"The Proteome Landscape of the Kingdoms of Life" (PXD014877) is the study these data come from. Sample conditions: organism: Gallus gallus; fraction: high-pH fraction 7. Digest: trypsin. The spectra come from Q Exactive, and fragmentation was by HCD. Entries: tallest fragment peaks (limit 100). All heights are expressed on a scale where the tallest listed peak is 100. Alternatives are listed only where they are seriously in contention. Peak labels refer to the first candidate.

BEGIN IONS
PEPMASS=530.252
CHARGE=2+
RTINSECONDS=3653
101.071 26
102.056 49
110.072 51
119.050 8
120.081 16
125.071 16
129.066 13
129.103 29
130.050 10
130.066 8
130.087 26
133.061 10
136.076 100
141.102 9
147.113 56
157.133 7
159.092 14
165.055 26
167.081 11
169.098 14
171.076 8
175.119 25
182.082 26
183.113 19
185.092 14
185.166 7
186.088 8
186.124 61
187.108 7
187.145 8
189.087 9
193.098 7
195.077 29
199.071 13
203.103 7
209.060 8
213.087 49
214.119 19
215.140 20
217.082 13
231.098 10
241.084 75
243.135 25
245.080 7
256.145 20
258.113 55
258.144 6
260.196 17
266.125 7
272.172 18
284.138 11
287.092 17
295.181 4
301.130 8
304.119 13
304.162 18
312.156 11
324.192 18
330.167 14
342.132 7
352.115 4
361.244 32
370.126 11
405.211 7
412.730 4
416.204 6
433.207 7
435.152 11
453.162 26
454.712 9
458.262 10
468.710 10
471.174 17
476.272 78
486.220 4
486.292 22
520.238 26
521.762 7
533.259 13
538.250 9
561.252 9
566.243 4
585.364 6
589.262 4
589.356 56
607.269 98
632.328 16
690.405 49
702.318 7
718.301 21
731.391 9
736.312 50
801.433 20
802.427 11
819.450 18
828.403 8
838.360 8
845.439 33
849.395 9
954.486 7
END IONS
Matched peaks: 101.071 [imm. Q] | 102.056 [imm. E] | 175.119 [y1] | 183.113 [a2] | 193.098 [b2-H2O] | 304.162 [y2] | 324.192 [b3] | 433.207 [y3] | 520.238 [y4] | 589.262 [y5-H2O] | 607.269 [y5] | 718.301 [y6-H2O] | 736.312 [y6] | 849.395 [y7]
Candidate: (-17.03)-QVLESSEER
P(correct): 0.99
PTMs: cyclisation to pyroglutamate on the N-terminus
Calculated mass: 1058.4880 Da
Explained intensity: 19%
Bonds covered: 7 of 8
Species: Gallus gallus
Order not shown by the fragments: Q1-V2
Probable second peptide in the scan: NVNVVEQEK (2+, m/z 529.78): 147.113 [y1] | 214.119 [b2] | 533.259 [y4] | 632.328 [y5] | 731.391 [y6] | 845.439 [y7]